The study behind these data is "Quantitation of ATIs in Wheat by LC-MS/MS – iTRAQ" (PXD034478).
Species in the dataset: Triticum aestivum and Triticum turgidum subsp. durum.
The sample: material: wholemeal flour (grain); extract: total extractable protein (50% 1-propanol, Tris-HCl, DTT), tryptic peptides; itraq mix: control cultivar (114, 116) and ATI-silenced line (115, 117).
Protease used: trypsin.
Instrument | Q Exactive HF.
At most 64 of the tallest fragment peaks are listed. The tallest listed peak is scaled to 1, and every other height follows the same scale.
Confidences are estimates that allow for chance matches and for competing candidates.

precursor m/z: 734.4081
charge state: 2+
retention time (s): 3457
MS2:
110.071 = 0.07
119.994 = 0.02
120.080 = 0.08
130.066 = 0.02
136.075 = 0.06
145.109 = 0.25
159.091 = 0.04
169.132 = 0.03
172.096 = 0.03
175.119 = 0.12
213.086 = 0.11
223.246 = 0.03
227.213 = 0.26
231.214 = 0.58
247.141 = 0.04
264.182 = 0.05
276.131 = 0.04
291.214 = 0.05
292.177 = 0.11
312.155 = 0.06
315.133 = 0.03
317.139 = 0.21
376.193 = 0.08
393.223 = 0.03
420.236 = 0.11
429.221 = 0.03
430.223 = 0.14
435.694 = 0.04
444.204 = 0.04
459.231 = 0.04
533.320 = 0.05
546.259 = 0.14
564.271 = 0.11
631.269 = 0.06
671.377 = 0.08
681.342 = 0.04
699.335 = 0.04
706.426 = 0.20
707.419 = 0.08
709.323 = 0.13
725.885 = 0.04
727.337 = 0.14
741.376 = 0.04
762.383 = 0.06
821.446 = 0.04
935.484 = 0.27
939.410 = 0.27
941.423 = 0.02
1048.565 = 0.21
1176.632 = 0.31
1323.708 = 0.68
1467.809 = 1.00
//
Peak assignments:
- imm. F, 120.08
- cleaved tag, 145.11
- y1, 175.12
- a1, 264.18
- b1, 292.18
- y3-17, 376.19
- y3, 393.22
- b2, 420.24
- internal INDT, 444.20
- b3, 533.32
- y6, 706.43
- precursor-17^2+, 725.89
- b5, 762.38
- y7, 821.45
- y8, 935.48
- y9, 1048.57
- y10, 1176.63
- precursor, 1467.81
Interpretation: (+144.10)-FQINDTIVFAR
How sure: 99%
Lower-ranked matches: none
Modifications: an iTRAQ 4-plex tag on the N-terminus; Chemical formula: C65[13C]3H106N17[15N]O18; Monoisotopic mass: 1466.8003 Da; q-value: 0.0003; Neutral mass: 1466.802 Da